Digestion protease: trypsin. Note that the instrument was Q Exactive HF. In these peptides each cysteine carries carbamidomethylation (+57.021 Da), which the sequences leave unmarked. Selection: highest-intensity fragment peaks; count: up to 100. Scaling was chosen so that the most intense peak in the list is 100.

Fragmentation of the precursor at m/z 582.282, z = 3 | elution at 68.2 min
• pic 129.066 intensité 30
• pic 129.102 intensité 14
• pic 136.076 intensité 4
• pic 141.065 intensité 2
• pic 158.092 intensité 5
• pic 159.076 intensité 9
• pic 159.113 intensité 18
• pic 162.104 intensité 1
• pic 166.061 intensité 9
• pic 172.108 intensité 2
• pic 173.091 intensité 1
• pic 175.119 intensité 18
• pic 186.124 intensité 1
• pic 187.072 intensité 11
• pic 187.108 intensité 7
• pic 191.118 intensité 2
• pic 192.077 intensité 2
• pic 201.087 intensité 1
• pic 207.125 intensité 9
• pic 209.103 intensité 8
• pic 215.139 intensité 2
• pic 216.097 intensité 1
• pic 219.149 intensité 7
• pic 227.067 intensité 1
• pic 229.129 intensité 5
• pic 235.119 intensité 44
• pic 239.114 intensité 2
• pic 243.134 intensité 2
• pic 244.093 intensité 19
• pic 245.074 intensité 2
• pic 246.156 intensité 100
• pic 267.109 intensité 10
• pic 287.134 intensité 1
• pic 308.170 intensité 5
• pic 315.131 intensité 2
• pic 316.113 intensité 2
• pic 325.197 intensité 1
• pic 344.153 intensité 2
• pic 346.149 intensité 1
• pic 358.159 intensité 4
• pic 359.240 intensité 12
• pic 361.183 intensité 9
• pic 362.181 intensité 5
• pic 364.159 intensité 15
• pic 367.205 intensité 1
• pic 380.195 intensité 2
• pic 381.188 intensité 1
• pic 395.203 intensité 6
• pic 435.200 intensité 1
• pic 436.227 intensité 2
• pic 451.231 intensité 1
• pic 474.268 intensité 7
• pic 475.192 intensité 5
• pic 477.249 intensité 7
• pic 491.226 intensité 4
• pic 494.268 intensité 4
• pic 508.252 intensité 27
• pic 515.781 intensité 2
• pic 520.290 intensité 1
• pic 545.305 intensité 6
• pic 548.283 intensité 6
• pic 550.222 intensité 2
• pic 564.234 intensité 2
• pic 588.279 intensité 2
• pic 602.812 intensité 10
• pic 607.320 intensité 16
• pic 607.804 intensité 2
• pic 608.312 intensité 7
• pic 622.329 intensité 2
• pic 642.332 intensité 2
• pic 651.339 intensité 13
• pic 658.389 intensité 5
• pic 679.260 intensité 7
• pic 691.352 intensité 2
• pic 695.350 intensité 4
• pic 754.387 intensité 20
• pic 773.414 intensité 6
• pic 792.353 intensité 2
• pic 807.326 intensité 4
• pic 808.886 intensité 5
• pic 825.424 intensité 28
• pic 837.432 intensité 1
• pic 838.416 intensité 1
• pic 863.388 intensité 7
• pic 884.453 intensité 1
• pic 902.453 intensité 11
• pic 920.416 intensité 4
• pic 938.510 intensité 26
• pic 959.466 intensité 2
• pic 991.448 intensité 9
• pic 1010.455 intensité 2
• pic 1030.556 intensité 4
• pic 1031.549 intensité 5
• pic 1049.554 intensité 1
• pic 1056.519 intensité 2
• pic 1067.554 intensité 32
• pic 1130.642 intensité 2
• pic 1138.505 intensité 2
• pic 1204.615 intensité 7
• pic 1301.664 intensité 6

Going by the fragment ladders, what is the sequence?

The precursor has m/z 582.282 and charge 3+, which gives a neutral mass of 1743.824 Da.

y-ion ladder, read starting at the C-terminus, from H2O plus a proton (19.018):
y1 175.119: +156.101 = R
y2 246.156: +71.037 = A
y3 361.183: +115.027 = D
y4 508.252: +147.069 = F
y5 607.320: +99.068 = V
y6 754.387: +147.067 = F
y7 825.424: +71.037 = A
y8 938.510: +113.086 = L/I
y9 1067.554: +129.044 = E
y10 1204.615: +137.061 = H
y11 1301.664: +97.049 = P
Between the last y ion and the whole peptide (MH+): 443.17 = an open gap

From a start of one proton (1.007), the b ions read from the N-terminal end:
b? 129.066: +128.059 = possibly Q, or A + G (order not shown)
b? 244.093: +115.027 = D
b? 315.131: +71.038 = A
b? 807.326: +492.195 = an open gap
b? 920.416: +113.090 = L/I
b? 991.448: +71.032 = A

Joining the ladders at b 315.131 and y 1301.664: 129.04 = E

Together the steps give <gap 128.059>DAEPHELAFVFDAR, with each open stretch written as its mass. L is written for L/I.

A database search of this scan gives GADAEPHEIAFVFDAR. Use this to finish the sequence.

128.059 Da is GA, whose residues add up to 128.059.
Whole peptide: calculated 1743.822 Da, measured 1743.824.

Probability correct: 99%
Fragment annotation: b2 129.066; y1-NH3 158.092; int. AD-CO 159.076; int. AE-CO 173.091; y1 175.119; int. AD 187.072; int. AE 201.087; int. PH-CO 207.125; int. EI-CO 215.139; a3 216.097; y2-NH3 229.129; int. PH 235.119; int. HE-CO 239.114; int. EI 243.134; b3 244.093; y2 246.156; int. HE 267.109; a4 287.134; b4 315.131; int. DAE 316.113; y3-NH3 344.153; int. EPH-H2O 346.149; y3 361.183; int. HEI-H2O 362.181; int. EPH 364.159; int. HEI 380.195; int. AEPH 435.200; int. HEIA 451.231; int. PHEI 477.249; y4-NH3 491.226; y4 508.252; int. PHEIA 548.283; y10++ 602.812; y5 607.320; y11-H2O++ 642.332; y11++ 651.339; int. PHEIAF 695.350; y6 754.387; b8 807.326; y14++ 808.886; y7 825.424; b9 920.416; y8 938.510; b10 991.448; y9 1067.554; y10 1204.615; y11 1301.664